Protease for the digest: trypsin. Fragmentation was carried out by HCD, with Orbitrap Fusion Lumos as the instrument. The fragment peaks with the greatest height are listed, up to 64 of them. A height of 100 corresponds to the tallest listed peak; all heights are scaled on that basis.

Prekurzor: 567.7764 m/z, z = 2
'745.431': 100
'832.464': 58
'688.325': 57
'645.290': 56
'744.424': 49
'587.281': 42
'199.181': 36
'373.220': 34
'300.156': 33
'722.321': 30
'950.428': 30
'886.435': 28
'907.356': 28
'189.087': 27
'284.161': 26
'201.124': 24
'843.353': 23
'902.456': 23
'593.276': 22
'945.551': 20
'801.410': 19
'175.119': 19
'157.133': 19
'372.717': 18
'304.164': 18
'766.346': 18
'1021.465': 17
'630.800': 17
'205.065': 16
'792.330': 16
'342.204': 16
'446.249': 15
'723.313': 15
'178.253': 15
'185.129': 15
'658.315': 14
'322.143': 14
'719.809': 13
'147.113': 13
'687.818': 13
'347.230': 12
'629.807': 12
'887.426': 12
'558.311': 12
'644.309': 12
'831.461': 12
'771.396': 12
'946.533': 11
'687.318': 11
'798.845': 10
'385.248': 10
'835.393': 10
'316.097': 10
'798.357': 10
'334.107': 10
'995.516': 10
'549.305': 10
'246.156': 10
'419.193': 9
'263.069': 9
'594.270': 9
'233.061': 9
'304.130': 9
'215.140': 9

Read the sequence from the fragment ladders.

The uncharged mass of the precursor at m/z 567.7764 (2+) is 1133.538 Da.

y ions, from the C-terminus, starting at water plus a proton (19.018):
y1 175.119: +156.101 = R
y2 246.156: +71.037 = A
y(n) 593.276: +347.120 = an open gap
y(n) 722.321: +129.045 = E
y(n) 835.393: +113.072 = L/I
y(n) 950.428: +115.035 = D
y(n) 1021.465: +71.037 = A
Taking the last y ion from MH+ leaves 113.08 = L/I

The b series is read from the N-terminus and starts from a proton (1.007):
b2 185.129: +184.122 = a gap that fits A + L/I (order open)
b3 300.156: +115.027 = D

The steps fix LADLE[347.120 Da]AR, where a mass stands for residues that they leave open. Leu and Ile weigh the same, so both are written L.

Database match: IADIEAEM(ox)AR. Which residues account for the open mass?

AEM(ox) accounts for the 347.120 gap (calc. 347.115).
The peptide's calculated mass is 1133.539 Da.

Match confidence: very high
Matched peaks: 157.133 -> a2, 175.119 -> y1, 185.129 -> b2, 246.156 -> y2, 300.156 -> b3, 593.276 -> y5, 658.315 -> y6-CH4SO, 722.321 -> y6, 771.396 -> y7-CH4SO, 835.393 -> y7, 950.428 -> y8, 1021.465 -> y9